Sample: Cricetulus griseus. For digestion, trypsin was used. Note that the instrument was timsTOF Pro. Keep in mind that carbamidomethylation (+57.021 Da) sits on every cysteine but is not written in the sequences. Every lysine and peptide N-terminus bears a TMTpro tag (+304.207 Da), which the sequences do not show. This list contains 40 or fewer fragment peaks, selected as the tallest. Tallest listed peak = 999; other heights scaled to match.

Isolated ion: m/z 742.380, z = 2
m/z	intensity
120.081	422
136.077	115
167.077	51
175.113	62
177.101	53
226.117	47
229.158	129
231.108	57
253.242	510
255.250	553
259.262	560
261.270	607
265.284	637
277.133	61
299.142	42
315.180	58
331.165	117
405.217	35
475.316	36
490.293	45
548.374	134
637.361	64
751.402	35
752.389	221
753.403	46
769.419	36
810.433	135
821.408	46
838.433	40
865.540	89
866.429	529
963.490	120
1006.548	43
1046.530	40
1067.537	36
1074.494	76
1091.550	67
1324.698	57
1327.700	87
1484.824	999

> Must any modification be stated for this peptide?
Nope.

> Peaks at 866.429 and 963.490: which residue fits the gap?
It works out to 97.061, which fits proline (P) (residue mass 97.053).

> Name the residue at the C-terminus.
Phenylalanine [F].

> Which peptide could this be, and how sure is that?
QGFDNPQVQF, probability 0.98

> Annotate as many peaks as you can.
120.081 Imm-F, 490.293 b2, 637.361 b3, 752.389 b4, 838.433 a5, 866.429 b5, 963.490 b6, 1091.550 b7